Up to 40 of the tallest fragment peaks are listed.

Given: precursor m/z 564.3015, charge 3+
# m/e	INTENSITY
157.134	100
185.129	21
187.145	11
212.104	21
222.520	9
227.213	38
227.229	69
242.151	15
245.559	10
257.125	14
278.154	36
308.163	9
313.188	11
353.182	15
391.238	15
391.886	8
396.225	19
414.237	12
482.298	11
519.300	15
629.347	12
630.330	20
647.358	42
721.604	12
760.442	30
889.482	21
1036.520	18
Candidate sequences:
- AIQTLQM(ox)ELQQIMK (prob. 0.99)
Molecular formula: C72H127N19O23S2; Mass error: +2.0 ppm; Cleavages seen: 10 of 13; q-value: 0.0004; From protein: Glutamine--fructose-6-phosphate aminotransferase [isomerizing] 1 isoform X1 (gfpt1, A0AC58G7W6); Residues: 306-319; Neutral mass: 1689.883 Da
Fragment matches: a2 157.134, b2 185.129, int. IQ 242.151, int. QQ 257.125, y2 278.154, b3 313.188, y3 391.238, b4-H2O 396.225, b4 414.237, y4 519.300, y5-NH3 630.330, y5 647.358, y6 760.442, y7 889.482, y8 1036.520

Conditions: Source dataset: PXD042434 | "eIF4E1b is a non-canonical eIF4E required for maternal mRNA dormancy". The sample analysed here came from Danio rerio. Proteins were digested with trypsin. Fragmentation by HCD.